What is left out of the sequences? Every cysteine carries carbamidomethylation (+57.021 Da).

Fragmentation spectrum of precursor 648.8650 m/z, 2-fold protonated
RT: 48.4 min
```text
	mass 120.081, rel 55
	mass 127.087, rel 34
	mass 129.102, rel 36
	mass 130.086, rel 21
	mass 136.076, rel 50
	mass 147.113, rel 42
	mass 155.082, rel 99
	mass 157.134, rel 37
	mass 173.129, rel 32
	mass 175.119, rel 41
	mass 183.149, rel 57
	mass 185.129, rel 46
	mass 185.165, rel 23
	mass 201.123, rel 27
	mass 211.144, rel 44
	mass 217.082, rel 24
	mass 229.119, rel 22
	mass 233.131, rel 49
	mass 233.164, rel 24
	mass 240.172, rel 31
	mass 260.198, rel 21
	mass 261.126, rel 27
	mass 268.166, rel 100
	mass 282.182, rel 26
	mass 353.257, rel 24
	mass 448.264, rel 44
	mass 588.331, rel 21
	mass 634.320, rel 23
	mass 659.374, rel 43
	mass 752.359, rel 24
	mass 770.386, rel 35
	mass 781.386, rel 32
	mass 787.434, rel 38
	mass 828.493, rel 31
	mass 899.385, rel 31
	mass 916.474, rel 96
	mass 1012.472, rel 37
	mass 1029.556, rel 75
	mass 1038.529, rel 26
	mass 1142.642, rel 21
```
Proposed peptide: GPLLEQAAEQIK, probability 99%
PTMs: none | Molecular formula: C57H97N15O19 | Theoretical neutral mass: 1295.7085 Da | Precursor mass error: +5.3 ppm | Explained intensity: 50% | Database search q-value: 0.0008 | Precursor neutral mass: 1295.715 Da | Stretches of unproven order: G1-P2, A8-Q10
Marked peaks: 268.166 = b3, 155.082 = b2, 916.474 = y8, 1029.556 = y9, 183.149 = internal PL-CO, 211.144 = internal PL, 659.374 = y6, 147.113 = y1, 787.434 = y7, 129.102 = y1-H2O, 127.087 = a2, 240.172 = a3, 1142.642 = y10, 130.086 = y1-NH3, 260.198 = y2, 588.331 = y5

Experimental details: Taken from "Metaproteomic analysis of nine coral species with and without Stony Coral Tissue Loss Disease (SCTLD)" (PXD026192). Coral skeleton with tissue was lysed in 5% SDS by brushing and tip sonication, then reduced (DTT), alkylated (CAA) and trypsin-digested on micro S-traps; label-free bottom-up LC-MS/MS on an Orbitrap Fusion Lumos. Digested with trypsin. Source instrument: Orbitrap Fusion Lumos.